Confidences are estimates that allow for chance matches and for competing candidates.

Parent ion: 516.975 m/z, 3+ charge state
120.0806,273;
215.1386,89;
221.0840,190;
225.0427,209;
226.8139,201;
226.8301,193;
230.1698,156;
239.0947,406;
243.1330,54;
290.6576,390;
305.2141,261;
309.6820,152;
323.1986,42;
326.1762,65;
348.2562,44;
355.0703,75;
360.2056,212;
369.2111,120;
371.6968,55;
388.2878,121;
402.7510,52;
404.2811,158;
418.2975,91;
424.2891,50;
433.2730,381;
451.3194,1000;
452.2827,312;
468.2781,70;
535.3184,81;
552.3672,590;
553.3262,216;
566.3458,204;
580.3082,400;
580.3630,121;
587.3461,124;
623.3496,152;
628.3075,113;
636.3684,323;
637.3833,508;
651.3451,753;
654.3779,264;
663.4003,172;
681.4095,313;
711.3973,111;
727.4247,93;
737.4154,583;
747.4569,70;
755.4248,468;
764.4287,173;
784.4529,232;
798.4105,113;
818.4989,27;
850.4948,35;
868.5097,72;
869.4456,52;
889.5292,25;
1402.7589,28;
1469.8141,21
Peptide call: (tmtpro)-FTTTLETK(tmtpro)
P(correct): 99%
Could also be: none found
PTMs: a TMTpro tag on the N-terminus and a TMTpro tag on K8
Backbone bonds with an ion: 7 of 7
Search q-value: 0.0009
Stretches of unproven order: none
Annotation: [(451.3194, "y1"), (552.3672, "y2"), (737.4154, "b4-18"), (755.4248, "b4"), (636.3684, "b3-18"), (681.4095, "y3"), (452.2827, "b1"), (120.0806, "imm(F)"), (654.3779, "b3"), (305.2141, "cleaved tag"), (553.3262, "b2"), (663.4003, "y3-18"), (215.1386, "internal TL"), (535.3184, "b2-18"), (868.5097, "b5"), (243.1330, "internal LE"), (424.2891, "a1"), (850.4948, "b5-18")]

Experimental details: Digestion enzyme: trypsin. Source instrument: Orbitrap Fusion Lumos.